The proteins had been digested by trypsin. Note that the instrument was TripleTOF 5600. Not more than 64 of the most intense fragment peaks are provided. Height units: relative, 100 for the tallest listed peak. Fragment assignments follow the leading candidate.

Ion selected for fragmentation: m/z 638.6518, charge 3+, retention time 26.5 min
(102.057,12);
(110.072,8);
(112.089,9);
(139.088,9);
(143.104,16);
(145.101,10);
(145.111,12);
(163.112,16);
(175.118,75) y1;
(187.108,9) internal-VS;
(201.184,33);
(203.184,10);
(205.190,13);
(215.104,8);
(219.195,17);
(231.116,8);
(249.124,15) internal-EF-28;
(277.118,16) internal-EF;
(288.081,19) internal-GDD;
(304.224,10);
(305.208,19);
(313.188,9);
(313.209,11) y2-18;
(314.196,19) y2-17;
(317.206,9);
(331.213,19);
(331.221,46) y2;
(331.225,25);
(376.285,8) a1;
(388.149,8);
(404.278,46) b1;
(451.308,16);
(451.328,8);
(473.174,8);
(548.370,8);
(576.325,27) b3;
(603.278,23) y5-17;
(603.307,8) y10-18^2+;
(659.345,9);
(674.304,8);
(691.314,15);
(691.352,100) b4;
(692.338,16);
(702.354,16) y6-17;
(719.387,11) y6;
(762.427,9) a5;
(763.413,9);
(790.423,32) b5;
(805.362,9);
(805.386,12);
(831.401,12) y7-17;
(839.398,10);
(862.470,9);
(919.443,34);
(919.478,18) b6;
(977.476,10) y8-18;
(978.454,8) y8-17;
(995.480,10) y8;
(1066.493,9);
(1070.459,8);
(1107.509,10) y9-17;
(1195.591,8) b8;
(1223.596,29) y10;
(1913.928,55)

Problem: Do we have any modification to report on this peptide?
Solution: Yes, it bears an iTRAQ 8-plex tag on the N-terminus.

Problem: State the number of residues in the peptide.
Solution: It contains 14 residues.

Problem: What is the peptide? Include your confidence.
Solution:
* (+304.21)-VGDDVEFEVSSDRR - 99%

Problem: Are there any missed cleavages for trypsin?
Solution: 1, namely after R13.

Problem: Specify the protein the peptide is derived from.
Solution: Cold shock domain containing E1 (CSDE1, A0ABI7YGP8), residues 80 to 93.

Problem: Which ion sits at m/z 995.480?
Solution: Assignment for m/z 995.480: y8, i.e. the last 8 residues (FEVSSDRR), charge 1+.

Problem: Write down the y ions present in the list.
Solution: y1, y2, y6, y8 and y10.